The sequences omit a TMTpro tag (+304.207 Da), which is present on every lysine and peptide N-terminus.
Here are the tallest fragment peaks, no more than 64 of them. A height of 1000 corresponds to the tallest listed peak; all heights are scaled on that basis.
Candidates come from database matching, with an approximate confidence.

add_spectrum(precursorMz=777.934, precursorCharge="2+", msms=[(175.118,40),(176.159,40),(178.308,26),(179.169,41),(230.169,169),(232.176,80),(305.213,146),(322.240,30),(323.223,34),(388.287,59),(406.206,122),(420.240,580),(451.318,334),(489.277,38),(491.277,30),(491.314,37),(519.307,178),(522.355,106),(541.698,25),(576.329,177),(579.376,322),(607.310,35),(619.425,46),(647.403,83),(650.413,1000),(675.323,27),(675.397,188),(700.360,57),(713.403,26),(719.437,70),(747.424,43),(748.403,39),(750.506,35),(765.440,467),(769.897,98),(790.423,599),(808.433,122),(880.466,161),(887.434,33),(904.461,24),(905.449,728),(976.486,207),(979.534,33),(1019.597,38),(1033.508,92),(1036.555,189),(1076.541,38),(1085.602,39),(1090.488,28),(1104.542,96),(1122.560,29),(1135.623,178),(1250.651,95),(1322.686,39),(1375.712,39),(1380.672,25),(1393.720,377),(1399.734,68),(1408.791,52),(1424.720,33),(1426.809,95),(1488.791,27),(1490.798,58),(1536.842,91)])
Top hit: DVGVDN[+0.9840]AGAK - confident
PTMs: deamidation on N6
Calculated mass: 1553.8546 Da
Bond coverage: 9 of 9
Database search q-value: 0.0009
Protein's organism: Escherichia coli
Labelled peaks:
| m/z | ion |
|---|---|
| 650.413 | y_4 |
| 905.449 | b_6 |
| 790.423 | b_5 |
| 420.240 | b_1 |
| 765.440 | y_5 |
| 451.318 | y_1 |
| 579.376 | y_3 |
| 976.486 | b_7 |
| 1036.555 | y_8 |
| 675.397 | b_4 |
| 519.307 | b_2 |
| 1135.623 | y_9 |
| 576.329 | b_3 |
| 880.466 | y_6 |
| 305.213 | intact tag |
| 522.355 | y_2 |
| 1104.542 | b_9 |
| 1033.508 | b_8 |
| 647.403 | a_4 |
| 491.314 | a_2 |
| 979.534 | y_7 |
| 887.434 | b_6-H2O |

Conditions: Sample: Mus musculus. Sample details: strain: C57BL/6J; genotype: wild type; mixed in run: ages 6, 15, 24 and 30 months. The proteins were cleaved with trypsin. Instrument of acquisition: Orbitrap Fusion Lumos.